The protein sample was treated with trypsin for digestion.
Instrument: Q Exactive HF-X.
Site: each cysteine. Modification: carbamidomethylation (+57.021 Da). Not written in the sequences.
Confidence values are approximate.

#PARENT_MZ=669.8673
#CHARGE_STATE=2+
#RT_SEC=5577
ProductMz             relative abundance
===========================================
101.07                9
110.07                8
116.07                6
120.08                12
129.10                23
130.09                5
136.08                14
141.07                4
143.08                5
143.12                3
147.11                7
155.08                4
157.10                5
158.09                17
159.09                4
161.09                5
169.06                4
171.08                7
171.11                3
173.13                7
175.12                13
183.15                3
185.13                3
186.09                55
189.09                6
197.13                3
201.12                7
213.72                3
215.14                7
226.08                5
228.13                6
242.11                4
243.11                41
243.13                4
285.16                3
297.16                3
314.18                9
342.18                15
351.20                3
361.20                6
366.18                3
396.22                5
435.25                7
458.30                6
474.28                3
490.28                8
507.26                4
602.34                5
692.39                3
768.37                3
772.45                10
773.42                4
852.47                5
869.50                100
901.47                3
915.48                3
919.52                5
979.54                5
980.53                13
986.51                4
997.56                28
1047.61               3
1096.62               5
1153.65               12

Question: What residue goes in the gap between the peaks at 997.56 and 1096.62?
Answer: The difference is 99.06, which corresponds to valine (V), residue mass 99.07.

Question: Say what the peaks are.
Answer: 101.07 immonium Q | 129.10 internal-GV-CO | 143.12 internal-GL-CO | 155.08 internal-PG | 157.10 internal-GV | 158.09 a(2) | 159.09 immonium W | 169.06 b(2)-NH3 | 171.11 internal-GL | 175.12 y(1) | 186.09 b(2) | 226.08 b(3)-NH3 | 228.13 internal-VQ | 243.11 b(3) | 285.16 internal-GVQ | 314.18 a(4) | 342.18 b(4) | 361.20 y(2) | 396.22 internal-QPGL | 435.25 y(7)++ | 474.28 y(3) | 602.34 y(4) | 772.45 y(6) | 852.47 y(7)-NH3 | 869.50 y(7) | 980.53 y(8)-NH3 | 997.56 y(8) | 1096.62 y(9) | 1153.65 y(10)

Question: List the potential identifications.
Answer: NAGVQPGLQIWR (very high)

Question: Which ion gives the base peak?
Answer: The signal at m/z 869.50 is annotated y(7): the last 7 residues (PGLQIWR), charge 1+.

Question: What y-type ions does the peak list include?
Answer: y1, y2, y3, y4, y6, y7, y8, y9 and y10.

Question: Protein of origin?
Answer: Actin-modulator (DPMN_005511, A0A9D4MQI3, Dreissena polymorpha), residues 103 to 114 (shared; other genes: 1).

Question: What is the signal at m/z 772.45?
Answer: m/z 772.45 is labelled y(6), which refers to the last 6 residues (GLQIWR), charge 1+.